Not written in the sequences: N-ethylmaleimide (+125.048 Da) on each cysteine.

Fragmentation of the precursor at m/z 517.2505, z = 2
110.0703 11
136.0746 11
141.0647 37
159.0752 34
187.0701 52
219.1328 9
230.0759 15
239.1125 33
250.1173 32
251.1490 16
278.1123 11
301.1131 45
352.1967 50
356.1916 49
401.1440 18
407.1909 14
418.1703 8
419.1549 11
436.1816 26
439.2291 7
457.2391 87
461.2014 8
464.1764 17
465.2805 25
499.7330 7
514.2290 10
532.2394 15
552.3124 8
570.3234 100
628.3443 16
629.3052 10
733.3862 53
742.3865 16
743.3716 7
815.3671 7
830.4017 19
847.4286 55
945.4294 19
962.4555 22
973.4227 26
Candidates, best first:
#1 ADNYLTHLS [confident, 99%]
Formula: C45H68N12O16
Error: -1.1 ppm
Matched intensity: 80%
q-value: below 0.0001
Precursor neutral mass: 1032.486 Da
Specificity: one end was not made by the enzyme
Order not shown by the fragments: L8-S9
Labelled peaks:
* 110.0703 = immonium H
* 136.0746 = immonium Y
* 159.0752 = a2
* 187.0701 = b2
* 219.1328 = y2
* 230.0759 = internal-DN
* 239.1125 = internal-TH
* 250.1173 = internal-NY-CO
* 251.1490 = internal-HL
* 278.1123 = internal-NY
* 301.1131 = b3
* 352.1967 = internal-LTH
* 356.1916 = y3
* 436.1816 = a4
* 439.2291 = y4-H2O
* 457.2391 = y4
* 464.1764 = b4
* 465.2805 = internal-LTHL
* 552.3124 = y5-H2O
* 570.3234 = y5
* 733.3862 = y6
* 815.3671 = b7
* 830.4017 = y7-NH3
* 847.4286 = y7
* 945.4294 = y8-NH3
* 962.4555 = y8

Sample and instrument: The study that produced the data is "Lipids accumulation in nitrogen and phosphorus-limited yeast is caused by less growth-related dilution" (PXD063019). Organisms in this study: Yarrowia lipolytica and Rhodotorula toruloides. Sample details: strain: IFO0880; material: cells; method: label-free data-dependent acquisition, Orbitrap Fusion Lumos. Peptides were produced with trypsin as the protease. MS/MS fragmentation: HCD.